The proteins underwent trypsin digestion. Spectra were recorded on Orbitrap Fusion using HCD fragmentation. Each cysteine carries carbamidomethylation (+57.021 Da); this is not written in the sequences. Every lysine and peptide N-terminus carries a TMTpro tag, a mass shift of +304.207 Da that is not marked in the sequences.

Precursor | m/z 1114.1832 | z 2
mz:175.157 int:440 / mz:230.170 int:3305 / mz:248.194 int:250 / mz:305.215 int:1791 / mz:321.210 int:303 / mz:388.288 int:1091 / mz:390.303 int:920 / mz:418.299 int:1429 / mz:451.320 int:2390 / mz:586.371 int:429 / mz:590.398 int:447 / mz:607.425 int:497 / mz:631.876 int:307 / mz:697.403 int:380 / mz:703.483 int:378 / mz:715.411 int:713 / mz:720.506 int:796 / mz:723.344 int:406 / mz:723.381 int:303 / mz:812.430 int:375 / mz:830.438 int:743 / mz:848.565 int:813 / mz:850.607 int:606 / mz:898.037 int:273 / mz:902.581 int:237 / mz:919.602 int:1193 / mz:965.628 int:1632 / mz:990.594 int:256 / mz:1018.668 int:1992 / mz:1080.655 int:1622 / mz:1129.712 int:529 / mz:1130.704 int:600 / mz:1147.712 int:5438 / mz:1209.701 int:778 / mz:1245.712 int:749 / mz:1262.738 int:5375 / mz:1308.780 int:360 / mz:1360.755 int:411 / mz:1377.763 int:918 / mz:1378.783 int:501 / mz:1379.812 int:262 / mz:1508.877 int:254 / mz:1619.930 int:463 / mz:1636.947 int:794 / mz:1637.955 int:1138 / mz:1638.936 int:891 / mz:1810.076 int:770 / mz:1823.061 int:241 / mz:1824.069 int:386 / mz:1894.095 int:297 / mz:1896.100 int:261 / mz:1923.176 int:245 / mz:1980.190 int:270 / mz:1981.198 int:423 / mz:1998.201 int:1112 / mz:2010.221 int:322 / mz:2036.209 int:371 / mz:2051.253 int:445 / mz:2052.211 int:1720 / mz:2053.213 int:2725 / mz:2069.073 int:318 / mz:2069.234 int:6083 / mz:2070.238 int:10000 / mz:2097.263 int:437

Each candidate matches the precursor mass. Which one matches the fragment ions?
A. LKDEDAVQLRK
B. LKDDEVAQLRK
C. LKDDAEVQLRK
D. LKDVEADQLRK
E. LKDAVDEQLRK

The peptide is LKDDEVAQLRK (B). Matched ions (b and y): 14 for A, 18 for B, 14 for C, 12 for D and 12 for E.

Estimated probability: 0.99
Peak identities: intact tag = 305.22, a1 = 390.30, b1 = 418.30, y1 = 451.32, y2-NH3 = 590.40, y2 = 607.43, y8^2 = 631.88, y3-NH3 = 703.48, y3 = 720.51, y4 = 848.57, b2 = 850.61, y5-NH3 = 902.58, y5 = 919.60, b3 = 965.63, y6 = 1018.67, b4 = 1080.66, y7-H2O = 1129.71, y7 = 1147.71, b5 = 1209.70, y8-NH3 = 1245.71, y8 = 1262.74, b6 = 1308.78, y9 = 1377.76, b7 = 1379.81, y10 = 1810.08